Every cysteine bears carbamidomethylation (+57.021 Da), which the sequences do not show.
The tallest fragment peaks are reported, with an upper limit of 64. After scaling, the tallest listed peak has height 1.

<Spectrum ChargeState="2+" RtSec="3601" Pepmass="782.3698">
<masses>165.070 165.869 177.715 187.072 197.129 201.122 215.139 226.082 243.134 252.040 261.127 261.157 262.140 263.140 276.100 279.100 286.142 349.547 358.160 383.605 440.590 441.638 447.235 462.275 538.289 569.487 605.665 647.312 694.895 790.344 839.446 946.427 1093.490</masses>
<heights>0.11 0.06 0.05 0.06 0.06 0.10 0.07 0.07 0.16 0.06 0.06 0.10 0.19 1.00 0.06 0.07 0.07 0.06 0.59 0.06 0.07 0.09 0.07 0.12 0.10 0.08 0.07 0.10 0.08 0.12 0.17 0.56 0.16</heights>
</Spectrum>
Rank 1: LEDIFPSDEAWNK [0.99]
Chemical formula: C71H102N16O24; Backbone bonds with an ion: 7 of 12; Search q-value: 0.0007; Order taken from the database: L1-E2, P6-D8, E9-A10, N12-K13
Ion assignments: 261.16 y(2), 447.24 y(3), 647.31 y(5), 946.43 y(8), 1093.49 y(9), 243.13 b(2), 358.16 b(3), 215.14 a(2)

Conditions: The sample: organism: Bacillus sp. Protein cleavage by trypsin.